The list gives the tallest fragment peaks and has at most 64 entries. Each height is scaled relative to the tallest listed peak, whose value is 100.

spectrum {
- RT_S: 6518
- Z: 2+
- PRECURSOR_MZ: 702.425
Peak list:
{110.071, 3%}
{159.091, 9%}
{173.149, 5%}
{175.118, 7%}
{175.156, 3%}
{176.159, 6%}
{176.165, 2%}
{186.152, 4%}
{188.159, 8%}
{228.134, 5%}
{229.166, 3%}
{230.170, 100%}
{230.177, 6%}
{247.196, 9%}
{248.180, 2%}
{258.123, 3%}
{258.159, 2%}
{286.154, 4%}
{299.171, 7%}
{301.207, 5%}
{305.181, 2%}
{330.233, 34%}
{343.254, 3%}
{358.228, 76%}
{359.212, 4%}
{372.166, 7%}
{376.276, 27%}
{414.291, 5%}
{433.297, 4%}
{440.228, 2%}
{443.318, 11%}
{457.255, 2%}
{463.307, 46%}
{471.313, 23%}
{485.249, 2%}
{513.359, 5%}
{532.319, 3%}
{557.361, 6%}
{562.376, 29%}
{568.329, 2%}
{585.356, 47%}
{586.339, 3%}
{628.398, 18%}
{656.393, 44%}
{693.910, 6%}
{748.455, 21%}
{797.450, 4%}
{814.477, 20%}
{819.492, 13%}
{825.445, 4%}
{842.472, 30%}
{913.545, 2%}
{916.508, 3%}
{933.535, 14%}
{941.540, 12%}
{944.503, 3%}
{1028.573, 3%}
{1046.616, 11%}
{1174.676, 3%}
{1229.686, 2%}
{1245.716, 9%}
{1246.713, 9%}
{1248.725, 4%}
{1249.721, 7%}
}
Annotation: 159.091 [Imm-W], 228.134 [int. IN], 230.170 [cleaved tag], 258.123 [int. AW], 258.159 [int. WV-CO], 286.154 [int. WV], 299.171 [int. INA], 330.233 [a1], 358.228 [b1], 372.166 [int. NAW], 376.276 [y1], 443.318 [a2], 463.307 [y2], 471.313 [b2], 485.249 [int. INAW], 557.361 [a3], 562.376 [y3], 568.329 [b3-NH3], 585.356 [b3], 628.398 [a4], 656.393 [b4], 693.910 [p-NH3++], 748.455 [y4], 814.477 [a5], 819.492 [y5], 825.445 [b5-NH3], 842.472 [b5], 913.545 [a6], 916.508 [y6-NH3], 933.535 [y6], 941.540 [b6], 1028.573 [b7], 1046.616 [y7]
Matches:
1. [TMT6plex]-QINAWVSK[TMT6plex] (99%)
Mods: a TMT 6/10/11-plex tag on the N-terminus and a TMT 6/10/11-plex tag on K8; Calculated mass: 1402.8338 Da; Cleavages seen: 7 of 7; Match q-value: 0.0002; Precursor neutral mass: 1402.835 Da

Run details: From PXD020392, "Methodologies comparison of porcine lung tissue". Species of origin: Sus scrofa domesticus. The peptides result from digestion with trypsin. Instrument and fragmentation method: Orbitrap Fusion Lumos, HCD.